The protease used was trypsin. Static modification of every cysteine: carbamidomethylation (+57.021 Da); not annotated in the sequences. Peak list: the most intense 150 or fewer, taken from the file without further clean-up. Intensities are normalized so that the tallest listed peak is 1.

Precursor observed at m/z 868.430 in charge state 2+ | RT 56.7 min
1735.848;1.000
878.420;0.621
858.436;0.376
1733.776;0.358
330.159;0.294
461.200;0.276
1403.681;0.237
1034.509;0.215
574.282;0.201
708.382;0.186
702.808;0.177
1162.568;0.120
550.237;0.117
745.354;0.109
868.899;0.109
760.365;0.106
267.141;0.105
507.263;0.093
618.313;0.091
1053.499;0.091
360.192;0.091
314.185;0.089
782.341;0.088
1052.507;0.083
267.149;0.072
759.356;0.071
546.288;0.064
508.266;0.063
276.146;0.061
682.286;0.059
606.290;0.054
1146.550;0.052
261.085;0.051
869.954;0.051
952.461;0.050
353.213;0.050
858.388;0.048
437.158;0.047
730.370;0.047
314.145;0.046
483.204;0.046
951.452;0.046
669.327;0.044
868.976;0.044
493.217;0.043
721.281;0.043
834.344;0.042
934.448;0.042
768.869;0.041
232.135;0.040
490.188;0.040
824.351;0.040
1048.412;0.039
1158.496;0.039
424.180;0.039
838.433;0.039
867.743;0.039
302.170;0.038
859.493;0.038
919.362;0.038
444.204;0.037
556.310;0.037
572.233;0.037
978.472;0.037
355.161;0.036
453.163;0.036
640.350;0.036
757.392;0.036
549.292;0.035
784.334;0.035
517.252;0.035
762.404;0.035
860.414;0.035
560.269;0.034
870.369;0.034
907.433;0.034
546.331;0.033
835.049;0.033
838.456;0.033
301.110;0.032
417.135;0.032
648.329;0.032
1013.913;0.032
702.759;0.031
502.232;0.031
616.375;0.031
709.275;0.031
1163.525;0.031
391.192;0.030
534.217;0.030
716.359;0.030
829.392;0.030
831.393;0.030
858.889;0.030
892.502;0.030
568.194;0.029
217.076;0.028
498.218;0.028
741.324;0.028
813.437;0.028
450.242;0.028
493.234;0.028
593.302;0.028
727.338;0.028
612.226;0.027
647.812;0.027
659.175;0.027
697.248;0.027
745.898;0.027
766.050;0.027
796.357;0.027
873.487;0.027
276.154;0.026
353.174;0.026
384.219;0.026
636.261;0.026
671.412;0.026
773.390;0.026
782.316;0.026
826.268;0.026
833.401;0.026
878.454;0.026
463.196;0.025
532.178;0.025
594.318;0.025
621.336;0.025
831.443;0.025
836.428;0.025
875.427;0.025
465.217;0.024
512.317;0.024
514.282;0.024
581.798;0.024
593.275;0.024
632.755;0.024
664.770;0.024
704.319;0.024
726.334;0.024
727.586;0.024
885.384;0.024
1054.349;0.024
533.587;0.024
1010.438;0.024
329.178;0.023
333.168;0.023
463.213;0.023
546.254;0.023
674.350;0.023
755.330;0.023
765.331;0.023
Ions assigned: 276.154 [y(2)]; 618.313 [y(5)]; 878.420 [y(7)]; 1034.509 [y(9)]; 1162.568 [y(10)]; 581.798 [y(10)++]; 461.200 [b(4)]; 574.282 [b(5)]; 759.356 [b(7)]; 858.436 [b(8)]; 860.414 [y(7)-H2O]; 1735.848 [prec]; 360.192 [internal-VPY]; 490.188 [internal-PYDN]; 502.232 [internal-MEIQ]
Best match: LSMEIQGVPYDNIEK
Confidence in the match: good, 90%
PTMs: none
Matched intensity: 34%
Bond coverage: 7 of 14
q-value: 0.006